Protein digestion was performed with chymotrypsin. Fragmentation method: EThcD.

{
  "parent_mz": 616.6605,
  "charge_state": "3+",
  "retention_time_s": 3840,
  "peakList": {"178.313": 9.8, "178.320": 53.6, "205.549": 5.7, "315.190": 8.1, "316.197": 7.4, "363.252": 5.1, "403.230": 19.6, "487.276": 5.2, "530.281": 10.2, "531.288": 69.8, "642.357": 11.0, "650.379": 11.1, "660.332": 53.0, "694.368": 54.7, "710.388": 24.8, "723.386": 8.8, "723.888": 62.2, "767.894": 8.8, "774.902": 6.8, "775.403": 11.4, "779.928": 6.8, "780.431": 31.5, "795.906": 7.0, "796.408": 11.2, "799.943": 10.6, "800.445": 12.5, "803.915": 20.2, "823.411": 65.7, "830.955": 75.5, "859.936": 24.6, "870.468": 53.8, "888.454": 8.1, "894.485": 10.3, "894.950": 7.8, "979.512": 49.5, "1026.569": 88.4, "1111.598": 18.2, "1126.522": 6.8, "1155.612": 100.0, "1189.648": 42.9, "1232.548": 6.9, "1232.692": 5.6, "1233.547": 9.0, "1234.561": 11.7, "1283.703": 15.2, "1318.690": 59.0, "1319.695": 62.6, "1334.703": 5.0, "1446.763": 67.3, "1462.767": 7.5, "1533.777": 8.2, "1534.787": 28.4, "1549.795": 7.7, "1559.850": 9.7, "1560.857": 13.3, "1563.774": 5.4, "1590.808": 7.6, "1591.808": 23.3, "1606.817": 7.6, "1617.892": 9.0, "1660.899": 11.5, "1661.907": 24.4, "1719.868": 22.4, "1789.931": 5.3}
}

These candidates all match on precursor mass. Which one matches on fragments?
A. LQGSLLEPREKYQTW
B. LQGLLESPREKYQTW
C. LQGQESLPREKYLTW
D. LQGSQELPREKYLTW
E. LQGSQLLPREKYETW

D, i.e. LQGSQELPREKYLTW. Matched b, y, c and z fragment ions: 17 for A, 13 for B, 26 for C, 31 for D and 20 for E.

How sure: high
Assignments: 710.388 [y5], 1334.703 [y10], 1462.767 [y11 +Q], 1549.795 [y12 +S], 775.403 [y12^2], 1606.817 [y13 +G], 803.915 [y13^2], 694.368 [z5], 823.411 [z6 +E], 979.512 [z7 +R], 1189.648 [z9 +LP], 1318.690 [z10 +E], 1533.777 [z12 +SQ], 1590.808 [z13 +G], 795.906 [z13^2], 859.936 [z14^2 +Q], 316.197 [c3 +LQG], 403.230 [c4 +S], 531.288 [c5 +Q], 660.332 [c6 +E], 870.468 [c8 +LP], 1026.569 [c9 +R], 1155.612 [c10 +E], 1283.703 [c11 +K], 642.357 [c11^2], 1446.763 [c12 +Y], 723.888 [c12^2], 1559.850 [c13 +L], 780.431 [c13^2], 1660.899 [c14 +T], 830.955 [c14^2], 1319.695 [z10+1], 1534.787 [z12+1], 1591.808 [z13+1], 1719.868 [z14+1], 315.190 [c3-1], 530.281 [c5-1], 796.408 [z13^2 13C], 1560.857 [c13 13C]